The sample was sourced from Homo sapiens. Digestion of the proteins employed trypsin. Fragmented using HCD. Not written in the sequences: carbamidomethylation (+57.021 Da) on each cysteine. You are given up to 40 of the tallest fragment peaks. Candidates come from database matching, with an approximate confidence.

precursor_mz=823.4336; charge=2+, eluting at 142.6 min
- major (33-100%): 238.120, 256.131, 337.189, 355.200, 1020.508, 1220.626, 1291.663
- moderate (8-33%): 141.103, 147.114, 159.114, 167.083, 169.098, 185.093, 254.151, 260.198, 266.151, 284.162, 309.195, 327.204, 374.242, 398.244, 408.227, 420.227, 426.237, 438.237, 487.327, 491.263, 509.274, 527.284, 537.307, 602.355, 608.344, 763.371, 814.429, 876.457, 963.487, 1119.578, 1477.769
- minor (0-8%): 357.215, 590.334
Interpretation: APSVATVGSICDLN(+0.98)LK [99%]
Modified residues: deamidation on N14; Calculated mass: 1644.8393 Da; Mass error: +8.1 ppm; Bonds covered: 11 of 15
Fragment ions:
  147.114 y1
  260.198 y2
  763.371 y6
  876.457 y7
  963.487 y8
  1020.508 y9
  1119.578 y10
  1220.626 y11
  1291.663 y12
  1477.769 y14
  169.098 b2
  256.131 b3
  355.200 b4
  426.237 b5
  527.284 b6
  357.215 y3-H2O
  238.120 b3-H2O
  337.189 b4-H2O
  408.227 b5-H2O
  509.274 b6-H2O
  608.344 b7-H2O
  141.103 a2
  327.204 a4
  398.244 a5
  814.429 prec-H2O^2
  167.083 int(PS-H2O)
  185.093 int(PS)
  266.151 int(PSV-H2O)
  284.162 int(PSV)